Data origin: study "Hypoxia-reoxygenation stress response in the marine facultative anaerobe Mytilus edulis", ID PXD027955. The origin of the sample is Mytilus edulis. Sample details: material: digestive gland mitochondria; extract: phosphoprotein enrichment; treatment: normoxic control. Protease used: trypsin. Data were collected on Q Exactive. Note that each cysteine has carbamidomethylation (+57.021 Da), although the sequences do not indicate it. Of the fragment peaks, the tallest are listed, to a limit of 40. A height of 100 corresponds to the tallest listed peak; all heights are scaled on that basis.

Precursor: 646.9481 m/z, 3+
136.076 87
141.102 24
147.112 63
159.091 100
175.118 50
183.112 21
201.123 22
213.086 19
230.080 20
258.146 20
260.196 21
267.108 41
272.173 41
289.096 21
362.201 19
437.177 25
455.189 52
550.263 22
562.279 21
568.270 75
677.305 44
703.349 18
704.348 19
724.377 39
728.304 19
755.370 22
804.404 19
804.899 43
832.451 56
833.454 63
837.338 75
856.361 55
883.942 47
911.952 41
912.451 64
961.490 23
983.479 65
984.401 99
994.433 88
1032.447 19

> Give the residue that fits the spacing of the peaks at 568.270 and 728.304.
Gap 160.034: cysteine (C) with carbamidomethylation, residue mass 160.031.

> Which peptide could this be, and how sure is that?
HESTICQVFCDEASQK
Probability correct: 99%

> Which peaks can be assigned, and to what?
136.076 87 ?
141.102 24 ?
147.112 63 y1
159.091 100 ?
175.118 50 ?
183.112 21 ?
201.123 22 ?
213.086 19 ?
230.080 20 ?
258.146 20 y2-NH3
260.196 21 ?
267.108 41 b2
272.173 41 ?
289.096 21 ?
362.201 19 y3
437.177 25 b4-H2O
455.189 52 b4
550.263 22 b5-H2O
562.279 21 y5
568.270 75 b5
677.305 44 y6
703.349 18 ?
704.348 19 ?
724.377 39 ?
728.304 19 b6
755.370 22 ?
804.404 19 ?
804.899 43 ?
832.451 56 ?
833.454 63 ?
837.338 75 y7
856.361 55 b7
883.942 47 ?
911.952 41 ?
912.451 64 ?
961.490 23 ?
983.479 65 ?
984.401 99 y8
994.433 88 ?
1032.447 19 ?

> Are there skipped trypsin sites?
None.

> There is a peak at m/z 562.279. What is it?
The ion observed at m/z 562.279 is y5. It represents the last 5 residues (EASQK), charge 1+.